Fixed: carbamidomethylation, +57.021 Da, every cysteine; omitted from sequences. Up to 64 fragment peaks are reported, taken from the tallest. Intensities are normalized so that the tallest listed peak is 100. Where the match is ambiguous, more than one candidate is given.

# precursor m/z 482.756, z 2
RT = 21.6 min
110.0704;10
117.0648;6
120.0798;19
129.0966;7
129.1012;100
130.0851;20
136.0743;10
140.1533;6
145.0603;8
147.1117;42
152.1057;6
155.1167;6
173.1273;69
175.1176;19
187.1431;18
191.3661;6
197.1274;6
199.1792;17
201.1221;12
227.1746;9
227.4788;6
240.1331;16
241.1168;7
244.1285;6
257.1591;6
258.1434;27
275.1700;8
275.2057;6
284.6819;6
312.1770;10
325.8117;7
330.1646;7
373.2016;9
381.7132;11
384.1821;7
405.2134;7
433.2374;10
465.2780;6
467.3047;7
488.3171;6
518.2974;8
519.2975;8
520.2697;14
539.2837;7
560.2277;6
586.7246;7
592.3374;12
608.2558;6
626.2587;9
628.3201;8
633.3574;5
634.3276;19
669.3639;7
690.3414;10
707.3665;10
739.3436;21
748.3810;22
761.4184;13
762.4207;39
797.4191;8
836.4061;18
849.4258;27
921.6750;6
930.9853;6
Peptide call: KEDFGIQK
Confidence: 0.99
Calculated mass: 963.5025 Da | Share of listed intensity explained: 35% | Bond coverage: 5 of 7 | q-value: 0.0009 | Source protein: Candidate beta-glycosyltransferase Glycosyltransferase family 2 (Fjoh_2241, A5FHP8) | Protein's organism: Flavobacterium johnsoniae | Observed mass: 963.497 Da | Order not shown by the fragments: F4-I6
Peak labels: 120.0798 -> Imm-F, 129.1012 -> y1-H2O, 130.0851 -> y1-NH3, 147.1117 -> y1, 240.1331 -> b2-H2O, 241.1168 -> b2-NH3, 257.1591 -> y2-H2O, 258.1434 -> b2, 275.1700 -> y2, 560.2277 -> b5-NH3, 592.3374 -> y5, 690.3414 -> b6, 707.3665 -> y6, 836.4061 -> y7
Looks chimeric with: ITDLSTGQK (2+), giving 330.1646 -> b3, 433.2374 -> y4, 520.2697 -> y5, 748.3810 -> y7, 849.4258 -> y8

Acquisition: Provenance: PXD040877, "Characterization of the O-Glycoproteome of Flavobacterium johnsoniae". The sample derives from Flavobacterium johnsoniae UW101. Conditions of this sample: strain: UW101; material: soluble fraction; extract: SDS-PAGE gel bands, trypsin digest. Cleavage enzyme: trypsin. Instrument = Orbitrap Fusion Lumos.